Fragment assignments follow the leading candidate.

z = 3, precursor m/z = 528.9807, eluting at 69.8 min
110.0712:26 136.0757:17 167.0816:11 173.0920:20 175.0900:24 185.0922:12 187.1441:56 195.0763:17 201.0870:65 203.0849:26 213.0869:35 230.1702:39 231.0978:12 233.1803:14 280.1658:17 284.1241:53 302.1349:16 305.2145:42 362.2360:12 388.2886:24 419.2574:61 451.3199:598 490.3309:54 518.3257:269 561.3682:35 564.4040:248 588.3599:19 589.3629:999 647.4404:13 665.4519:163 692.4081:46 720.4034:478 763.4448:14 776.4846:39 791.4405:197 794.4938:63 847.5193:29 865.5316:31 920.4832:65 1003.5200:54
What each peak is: y1 at 451.3199; y2 at 564.4040; y3 at 665.4519; y4 at 794.4938; y5 at 865.5316; b1 at 362.2360; b2 at 419.2574; b3 at 518.3257; b4 at 589.3629; b5 at 720.4034; b6 at 791.4405; b7 at 920.4832; y3-18 at 647.4404; y4-18 at 776.4846; y5-18 at 847.5193; b8-18 at 1003.5200; a3 at 490.3309; a4 at 561.3682; a5 at 692.4081; a6 at 763.4448; int. AE-28 at 173.0920; int. AM-28 at 175.0900; int. AE at 201.0870; int. AM at 203.0849; int. ET-18 at 213.0869; int. ET at 231.0978; int. AET-18 at 284.1241; int. AET at 302.1349; intact tag at 305.2145
Best hit: [+304.2071]-GGVAMAETLK[+304.2071]
Certainty: 99%
Chemical formula: C57[13C]14H123N13[15N]4O20S
Calculated mass: 1583.9202 Da
Precursor mass error: +0.0 ppm
Matched intensity: 94%
Bonds covered: 9 of 9
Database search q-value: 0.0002
Source protein: Ran GTPase-activating protein 1 (Rangap1, A0A0G2K5R3)
Organism: Rattus norvegicus
Neutral mass: 1583.920 Da
Stretches of unproven order: none

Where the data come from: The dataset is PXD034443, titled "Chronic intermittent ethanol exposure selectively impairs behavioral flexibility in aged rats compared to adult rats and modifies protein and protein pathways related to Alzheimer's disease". Sample species: Rattus norvegicus. The sample: material: hippocampus; time: young adult (8 weeks old at start); tmt mix: ethanol gavage and water gavage rats; fraction: 5. Enzymatic digestion was performed using trypsin. Acquisition instrument: Q Exactive HF.